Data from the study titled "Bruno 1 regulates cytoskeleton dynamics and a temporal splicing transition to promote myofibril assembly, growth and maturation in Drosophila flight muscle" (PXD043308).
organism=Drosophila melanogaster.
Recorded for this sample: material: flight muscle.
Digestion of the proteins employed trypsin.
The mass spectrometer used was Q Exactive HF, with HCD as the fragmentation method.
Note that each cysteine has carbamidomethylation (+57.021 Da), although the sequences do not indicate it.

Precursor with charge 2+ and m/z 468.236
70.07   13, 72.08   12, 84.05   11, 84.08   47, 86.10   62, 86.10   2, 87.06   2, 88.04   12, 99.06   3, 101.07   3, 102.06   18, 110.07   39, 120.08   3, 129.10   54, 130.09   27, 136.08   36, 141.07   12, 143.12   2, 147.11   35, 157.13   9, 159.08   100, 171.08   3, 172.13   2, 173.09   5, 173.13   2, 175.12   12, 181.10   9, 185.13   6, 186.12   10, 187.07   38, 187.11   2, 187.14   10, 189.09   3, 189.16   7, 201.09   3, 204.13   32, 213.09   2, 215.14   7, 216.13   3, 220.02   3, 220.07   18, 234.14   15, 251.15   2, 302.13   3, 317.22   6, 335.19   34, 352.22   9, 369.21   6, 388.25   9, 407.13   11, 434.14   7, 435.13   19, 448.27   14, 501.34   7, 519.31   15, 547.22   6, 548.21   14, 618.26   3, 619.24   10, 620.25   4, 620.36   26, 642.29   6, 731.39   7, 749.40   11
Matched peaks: a2 (159.08); imm(L/I) (86.10); y1-H2O (129.10); imm(K-NH3) (84.08); b2 (187.07); y1 (147.11); y3 (335.19); y1-NH3 (130.09); y6 (620.36); imm(E) (102.06); y5 (519.31); y2 (234.14); y4 (448.27); a1 (88.04); y7 (749.40); imm(E-H2O) (84.05); internal IT-CO (187.14); internal AI-CO (157.13); y7-H2O (731.39); internal IT (215.14); internal AI (185.13); internal TA (173.09); internal AE (201.09); internal TS (189.09); y2-H2O (216.13); internal TS-H2O (171.08); internal AET (302.13); y5-H2O(2+) (251.15)
Assignment: DAETAITSK 99%
Calculated mass: 934.4607 Da
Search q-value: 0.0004
From protein: Laminin subunit beta-1 (LanB1, P11046)
Organism: Drosophila melanogaster
Precursor neutral mass: 934.457 Da